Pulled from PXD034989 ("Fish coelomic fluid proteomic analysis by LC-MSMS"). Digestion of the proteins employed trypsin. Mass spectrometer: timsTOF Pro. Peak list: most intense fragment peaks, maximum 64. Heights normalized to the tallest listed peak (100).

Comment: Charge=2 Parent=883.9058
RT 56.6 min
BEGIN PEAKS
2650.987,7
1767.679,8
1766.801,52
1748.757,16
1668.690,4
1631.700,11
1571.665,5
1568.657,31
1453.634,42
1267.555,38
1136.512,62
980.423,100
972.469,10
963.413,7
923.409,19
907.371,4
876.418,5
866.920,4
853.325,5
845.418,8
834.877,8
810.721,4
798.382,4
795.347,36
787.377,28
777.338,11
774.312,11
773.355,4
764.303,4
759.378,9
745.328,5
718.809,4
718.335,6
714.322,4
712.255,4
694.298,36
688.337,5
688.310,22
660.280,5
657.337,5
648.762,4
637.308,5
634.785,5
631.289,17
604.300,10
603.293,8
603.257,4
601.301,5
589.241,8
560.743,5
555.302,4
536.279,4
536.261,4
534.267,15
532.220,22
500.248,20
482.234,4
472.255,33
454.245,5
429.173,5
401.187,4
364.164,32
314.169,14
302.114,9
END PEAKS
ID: VVDWMRGQTC(+57.02)GLC(+57.02)GK [99%]
Formula: C73H119N23O22S3
Calculated monoisotopic mass: 1765.8062 Da
Share of listed intensity explained: 72%
Cleavages seen: 10 of 14
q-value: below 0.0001
Order taken from the database: G11-L12, C13-K15
Fragment annotation:
mz,ion
364.164,y3 +C(+57.02)GK
534.267,y5 +GL
694.298,y6 +C(+57.02)
795.347,y7 +T
923.409,y8 +Q
980.423,y9 +G
1136.512,y10 +R
1267.555,y11 +M
1453.634,y12 +W
1568.657,y13 +D
314.169,b3 +VVD
500.248,b4 +W
631.289,b5 +M
787.377,b6 +R
972.469,b8 +GQ
777.338,y7-H2O
963.413,y9-NH3
718.809,y12-NH3²⁺
482.234,b4-H2O
472.255,a4
603.293,a5
1766.801,prec
302.114,internal-DW
532.220,internal-VDWM